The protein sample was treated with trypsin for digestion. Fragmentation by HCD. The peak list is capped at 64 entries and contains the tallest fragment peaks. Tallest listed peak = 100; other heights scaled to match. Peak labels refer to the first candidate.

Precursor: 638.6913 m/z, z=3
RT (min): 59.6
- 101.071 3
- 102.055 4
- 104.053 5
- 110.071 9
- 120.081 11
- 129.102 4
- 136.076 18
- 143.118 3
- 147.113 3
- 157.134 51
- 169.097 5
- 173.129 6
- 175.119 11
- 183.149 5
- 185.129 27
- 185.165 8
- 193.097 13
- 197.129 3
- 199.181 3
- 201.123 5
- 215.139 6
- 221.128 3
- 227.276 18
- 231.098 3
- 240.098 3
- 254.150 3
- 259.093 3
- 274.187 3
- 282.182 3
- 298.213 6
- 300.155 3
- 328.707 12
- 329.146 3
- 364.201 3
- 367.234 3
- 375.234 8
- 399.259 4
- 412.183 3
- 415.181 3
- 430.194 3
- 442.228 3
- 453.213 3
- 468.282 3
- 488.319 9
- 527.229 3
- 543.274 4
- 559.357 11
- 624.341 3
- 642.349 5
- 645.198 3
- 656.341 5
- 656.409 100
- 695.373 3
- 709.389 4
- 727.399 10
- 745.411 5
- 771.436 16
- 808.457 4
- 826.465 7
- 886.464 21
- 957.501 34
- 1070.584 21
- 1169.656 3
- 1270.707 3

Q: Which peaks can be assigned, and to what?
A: 175.119: y(1) +R | 274.187: y(2) +V | 375.234: y(3) +T | 488.319: y(4) +L | 559.357: y(5) +A | 656.409: y(6) +P | 328.707: y(6) 2+ | 771.436: y(7) +D | 886.464: y(8) +D | 957.501: y(9) +A | 1070.584: y(10) +L | 1169.656: y(11) +V | 1270.707: y(12) +T | 185.129: b(2) +AI | 298.213: b(3) +L | 399.259: b(4) +T | 745.411: b(8) | 468.282: b(5)-H2O | 727.399: b(8)-H2O | 826.465: b(9)-H2O | 157.134: a(2) | 169.097: int PA | 173.129: int TV-CO | 197.129: int LT-H2O | 201.123: int TV | 215.139: int LT | 282.182: int PAL | 300.155: int LAD | 415.181: int LADD

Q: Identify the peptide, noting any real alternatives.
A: AILTSSATVLADDPALTVR
How sure: 99%

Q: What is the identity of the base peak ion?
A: m/z 656.409 is due to y(6), that is, the last 6 residues (PALTVR), charge 1+.

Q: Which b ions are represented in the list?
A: b2, b3, b4 and b8.

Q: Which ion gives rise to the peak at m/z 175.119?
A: The ion observed at m/z 175.119 is y(1). It represents the last residue (R), charge 1+.